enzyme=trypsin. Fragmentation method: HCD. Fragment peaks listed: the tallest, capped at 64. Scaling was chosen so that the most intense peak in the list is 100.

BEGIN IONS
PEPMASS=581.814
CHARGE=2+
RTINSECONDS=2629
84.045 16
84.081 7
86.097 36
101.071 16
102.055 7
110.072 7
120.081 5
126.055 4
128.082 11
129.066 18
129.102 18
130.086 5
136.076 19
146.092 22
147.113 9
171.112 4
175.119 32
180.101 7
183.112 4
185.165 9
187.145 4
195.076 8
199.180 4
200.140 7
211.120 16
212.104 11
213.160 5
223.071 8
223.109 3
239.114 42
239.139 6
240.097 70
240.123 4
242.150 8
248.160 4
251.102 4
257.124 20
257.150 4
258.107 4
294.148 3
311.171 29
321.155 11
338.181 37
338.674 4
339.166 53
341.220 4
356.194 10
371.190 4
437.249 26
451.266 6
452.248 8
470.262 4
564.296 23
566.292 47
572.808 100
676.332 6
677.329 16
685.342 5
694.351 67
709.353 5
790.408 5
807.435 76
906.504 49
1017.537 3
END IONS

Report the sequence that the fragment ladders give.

From precursor m/z 581.814 and charge 2+, the neutral mass comes to 1161.613 Da.

y-ion ladder, read starting at the C-terminus, from H2O plus a proton (19.018):
y1 175.119: +156.101 = R
y2 338.181: +163.062 = Y
y3 437.249: +99.068 = V
y4 566.292: +129.043 = E
y5 694.351: +128.059 = Q
y6 807.435: +113.084 = L/I
y7 906.504: +99.069 = V
From the end of the y ladder to the whole peptide (MH+): 256.12 = maybe Q + Q

b ladder from the N-terminus, baseline proton = 1.007:
b2 257.124: +256.117 = maybe Q + Q
b3 356.194: +99.070 = V

These singly charged ions give only part of the sequence: <256.117>VLQEVYR. Read L as L or I.

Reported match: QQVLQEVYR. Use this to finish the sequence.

The gap of 256.117 is QQ, calculated 256.117.
The whole peptide comes to 1161.614 Da, against 1161.613 measured.

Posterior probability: 99%
Peak identities: imm(E-H2O) at 84.045, imm(L/I) at 86.097, a1 at 101.071, imm(E) at 102.055, imm(Y) at 136.076, y1 at 175.119, int VL-CO at 185.165, int VL at 213.160, b2-H2O at 239.114, b2-NH3 at 240.097, int LQ at 242.150, b2 at 257.124, int QE at 258.107, y2-NH3 at 321.155, y2 at 338.181, y5-H2O(2+) at 338.674, b3-NH3 at 339.166, int QVL at 341.220, b3 at 356.194, int LQE at 371.190, y3 at 437.249, b4-H2O at 451.266, b4-NH3 at 452.248, int VLQE at 470.262, y4 at 566.292, precursor-H2O(2+) at 572.808, y5-NH3 at 677.329, y5 at 694.351, b6-NH3 at 709.353, y6-NH3 at 790.408, y6 at 807.435, y7 at 906.504, y8-NH3 at 1017.537